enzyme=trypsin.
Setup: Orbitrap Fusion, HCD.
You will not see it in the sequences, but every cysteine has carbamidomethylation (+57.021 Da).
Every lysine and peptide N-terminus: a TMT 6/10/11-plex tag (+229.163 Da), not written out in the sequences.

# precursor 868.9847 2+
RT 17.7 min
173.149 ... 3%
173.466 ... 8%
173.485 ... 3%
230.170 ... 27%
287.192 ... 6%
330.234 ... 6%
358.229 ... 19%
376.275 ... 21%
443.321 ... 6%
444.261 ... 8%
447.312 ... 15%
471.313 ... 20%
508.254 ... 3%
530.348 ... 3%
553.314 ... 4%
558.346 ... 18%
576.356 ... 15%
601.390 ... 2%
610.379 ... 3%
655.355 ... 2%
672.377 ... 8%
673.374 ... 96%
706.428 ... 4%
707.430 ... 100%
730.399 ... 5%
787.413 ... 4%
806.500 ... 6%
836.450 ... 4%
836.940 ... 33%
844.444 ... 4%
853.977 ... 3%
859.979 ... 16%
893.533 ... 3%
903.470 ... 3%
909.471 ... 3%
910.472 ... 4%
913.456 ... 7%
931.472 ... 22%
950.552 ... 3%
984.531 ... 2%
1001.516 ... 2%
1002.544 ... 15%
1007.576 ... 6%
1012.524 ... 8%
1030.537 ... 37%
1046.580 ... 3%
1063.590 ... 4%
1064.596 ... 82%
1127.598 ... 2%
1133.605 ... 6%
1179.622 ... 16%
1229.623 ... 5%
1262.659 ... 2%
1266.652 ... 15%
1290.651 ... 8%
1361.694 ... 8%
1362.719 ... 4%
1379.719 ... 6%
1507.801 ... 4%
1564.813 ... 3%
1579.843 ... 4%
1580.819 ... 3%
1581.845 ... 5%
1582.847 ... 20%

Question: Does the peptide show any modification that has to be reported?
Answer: Yes, the peptide is modified: deamidation on N5.

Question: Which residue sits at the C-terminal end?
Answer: Lysine [K].

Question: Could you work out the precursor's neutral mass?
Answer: Multiplying (m/z − 1.00728) by 2 gives a neutral mass of 1735.955 Da.

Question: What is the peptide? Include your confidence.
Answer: GALSN[Deamidated]GGGSVPYAK
Est. probability: 0.99

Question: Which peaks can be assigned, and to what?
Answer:
707.430	y4
673.374	b5
1064.596	y9
1030.537	b10
230.170	whole tag
931.472	b9
376.275	y1
471.313	b3
358.229	b2
558.346	b4
859.979	precursor-H2O^2+
1179.622	y10
1002.544	a10
447.312	y2
1266.652	y11
1361.694	b13
1012.524	b10-H2O
1290.651	b12
913.456	b9-H2O
443.321	a3
287.192	b1
1007.576	y8
806.500	y5
330.234	a2
730.399	b6
844.444	b8
787.413	b7
1362.719	y12-NH3
903.470	a9
950.552	y7
1046.580	y9-H2O
893.533	y6
610.379	y3
530.348	a4
655.355	b5-H2O
1262.659	a12
1127.598	b11

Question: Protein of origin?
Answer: Flagellar associated protein (CHLRE_14g614850v5, A0A2K3CXH6), residues 1626 to 1639.